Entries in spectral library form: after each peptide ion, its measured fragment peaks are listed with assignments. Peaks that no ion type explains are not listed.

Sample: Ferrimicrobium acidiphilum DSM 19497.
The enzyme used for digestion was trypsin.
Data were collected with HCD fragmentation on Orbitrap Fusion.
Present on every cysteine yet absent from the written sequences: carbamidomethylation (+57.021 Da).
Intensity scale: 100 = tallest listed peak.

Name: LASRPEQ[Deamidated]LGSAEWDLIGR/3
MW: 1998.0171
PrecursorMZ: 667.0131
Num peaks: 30
159.092 20 immonium W
201.087 9 int. AE
232.141 21 y2
345.224 20 y3
371.700 10 y6-NH3^2
392.209 9 b7^2
448.744 17 b8^2
458.312 29 y4
511.769 17 b10-H2O^2
520.764 10 b10^2
547.288 14 b11-H2O^2
547.786 15 b11-NH3^2
573.336 60 y5
620.823 10 b12^2
661.009 10 precursor-H2O^3
713.863 13 b13^2
759.418 100 y6
783.404 32 b7
888.460 63 y7
896.486 25 b8
907.955 23 y16^2
953.511 18 b9
959.499 27 y8
1022.545 12 b10-H2O
1023.541 13 b10-H2O+i
1040.535 17 b10
1046.529 16 y9
1103.548 25 y10
1111.575 18 b11
1240.626 34 b12
Estimated confidence: 85%

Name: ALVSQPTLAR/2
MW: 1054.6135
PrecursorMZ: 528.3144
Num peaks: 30
101.071 5 immonium Q
157.133 36 a2
169.097 3 int. VS-H2O
175.119 6 y1
185.128 53 b2
187.108 6 int. VS
213.158 1 int. LV
216.098 6 int. SQ
246.157 3 y2
279.174 2 y5^2
284.197 13 b3
297.156 5 int. VSQ-H2O
315.168 2 int. VSQ
334.198 6 y6-H2O^2
353.218 3 b4-H2O
359.241 3 y3
371.227 3 b4
386.718 3 y7^2
427.249 2 y8-H2O^2
460.288 2 y4
499.288 3 b5
540.316 4 y5-NH3
557.341 98 y5
668.371 4 y6-NH3
685.398 17 y6
755.407 10 y7-NH3
772.430 100 y7
853.492 2 y8-H2O
854.478 2 y8-NH3
871.498 45 y8
Estimated confidence: 99%

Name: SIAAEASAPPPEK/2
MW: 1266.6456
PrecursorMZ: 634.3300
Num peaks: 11
173.129 41 a2
201.123 24 b2
272.162 18 b3
470.264 14 y4
567.315 100 y5
638.348 25 y6
725.388 35 y7
796.420 57 y8
925.466 33 y9
996.502 35 y10
1067.543 55 y11
Estimated confidence: 99%